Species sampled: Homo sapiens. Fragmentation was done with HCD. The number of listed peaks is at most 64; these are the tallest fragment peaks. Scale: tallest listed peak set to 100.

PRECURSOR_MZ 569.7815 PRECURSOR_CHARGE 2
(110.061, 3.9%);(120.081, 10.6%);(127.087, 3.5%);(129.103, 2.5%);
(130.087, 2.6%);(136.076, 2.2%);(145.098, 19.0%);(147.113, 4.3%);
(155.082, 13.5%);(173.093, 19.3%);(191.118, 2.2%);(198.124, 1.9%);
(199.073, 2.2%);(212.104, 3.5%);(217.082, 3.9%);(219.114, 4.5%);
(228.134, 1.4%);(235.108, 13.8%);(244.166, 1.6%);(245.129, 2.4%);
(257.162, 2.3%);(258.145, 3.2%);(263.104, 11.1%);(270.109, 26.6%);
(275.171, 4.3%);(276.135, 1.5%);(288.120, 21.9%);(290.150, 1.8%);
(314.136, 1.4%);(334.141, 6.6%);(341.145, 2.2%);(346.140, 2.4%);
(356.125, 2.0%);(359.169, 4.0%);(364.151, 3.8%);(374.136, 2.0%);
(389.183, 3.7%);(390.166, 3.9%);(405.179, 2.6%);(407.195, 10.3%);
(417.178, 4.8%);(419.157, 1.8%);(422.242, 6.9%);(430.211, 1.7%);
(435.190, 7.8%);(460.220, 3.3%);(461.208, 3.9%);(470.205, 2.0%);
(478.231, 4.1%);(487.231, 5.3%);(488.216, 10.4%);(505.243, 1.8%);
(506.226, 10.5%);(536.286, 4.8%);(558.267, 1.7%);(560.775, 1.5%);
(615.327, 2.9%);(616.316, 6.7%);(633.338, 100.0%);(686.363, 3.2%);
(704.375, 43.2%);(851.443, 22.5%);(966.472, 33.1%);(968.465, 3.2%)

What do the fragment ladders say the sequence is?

Precursor neutral mass is 1137.548 Da (m/z 569.7815, charge state 2+).

y-ion series, C-terminus onward, starting at 19.018 (water plus a proton):
y1 147.113: +128.095 = K
y2 275.171: +128.058 = Q
y3 422.242: +147.071 = F
y4 536.286: +114.044 = N
y5 633.338: +97.052 = P
y6 704.375: +71.037 = A
y7 851.443: +147.068 = F
y8 966.472: +115.029 = D
Remaining mass between the last y ion and MH+: 172.08 = maybe A + T; order not shown

Take a proton (1.007) as the start and read the b series from the N-terminus:
b2 173.093: +172.086 = maybe A + T; order not shown
b3 288.120: +115.027 = D
b4 435.190: +147.070 = F
b5 506.226: +71.036 = A

These steps get as far as [gap 172.086]DFAPNFQK, leaving the gaps open.

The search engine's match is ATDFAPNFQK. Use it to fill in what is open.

172.086 = AT (calculated 172.085)
The whole peptide comes to 1137.545 Da, against 1137.548 measured.

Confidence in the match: 99%
Fragment matches: imm(F) at 120.081; y1-18 at 129.103; y1-17 at 130.087; a2 at 145.098; y1 at 147.113; b2-18 at 155.082; b2 at 173.093; int. FA-28 at 191.118; int. TD-18 at 199.073; int. PN at 212.104; int. TD at 217.082; int. FA at 219.114; int. DF-28 at 235.108; y2-18 at 257.162; y2-17 at 258.145; int. DF at 263.104; b3-18 at 270.109; y2 at 275.171; int. FQ at 276.135; b3 at 288.120; int. DFA at 334.141; int. TDF-18 at 346.140; int. TDF at 364.151; a4 at 407.195; b4-18 at 417.178; y3 at 422.242; int. FAPN at 430.211; b4 at 435.190; a5 at 478.231; int. PNFQ at 487.231; b5-18 at 488.216; b5 at 506.226; y4 at 536.286; precursor-18^2 at 560.775; y5-17 at 616.316; y5 at 633.338; y6 at 704.375; y7 at 851.443; y8 at 966.472